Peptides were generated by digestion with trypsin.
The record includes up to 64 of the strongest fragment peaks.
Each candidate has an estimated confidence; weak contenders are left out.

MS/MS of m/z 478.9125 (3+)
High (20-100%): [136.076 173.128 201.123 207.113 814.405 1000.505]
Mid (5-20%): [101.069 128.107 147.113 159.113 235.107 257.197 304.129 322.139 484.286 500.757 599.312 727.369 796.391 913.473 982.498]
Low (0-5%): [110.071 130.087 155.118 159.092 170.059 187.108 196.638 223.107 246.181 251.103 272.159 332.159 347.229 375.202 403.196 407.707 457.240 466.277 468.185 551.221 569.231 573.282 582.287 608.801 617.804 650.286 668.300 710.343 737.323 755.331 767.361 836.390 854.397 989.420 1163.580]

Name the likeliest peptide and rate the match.
1. TVAYSVSQDHTVK | high

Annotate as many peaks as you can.
147.11 (y1); 246.18 (y2); 347.23 (y3); 484.29 (y4); 599.31 (y5); 727.37 (y6); 814.41 (y7); 407.71 (y7 2+); 913.47 (y8); 457.24 (y8 2+); 1000.51 (y9); 500.76 (y9 2+); 582.29 (y10 2+); 617.80 (y11 2+); 201.12 (b2); 272.16 (b3); 130.09 (y1-NH3); 466.28 (y4-H2O); 710.34 (y6-NH3); 796.39 (y7-H2O); 982.50 (y9-H2O); 573.28 (y10-H2O 2+); 608.80 (y11-H2O 2+); 173.13 (a2); 159.11 (SV-CO internal); 187.11 (SV internal); 207.11 (AY-CO internal); 223.11 (YS-CO internal); 235.11 (AY internal); 251.10 (YS internal); 304.13 (AYS-H2O internal); 322.14 (AYS internal); 468.19 (SQDH internal); 110.07 (immonium H); 136.08 (immonium Y)

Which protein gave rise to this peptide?
Ribosome biogenesis protein YTM1 (YTM1, A0A8S9A3C4), residues 306 to 318.

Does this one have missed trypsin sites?
There are none.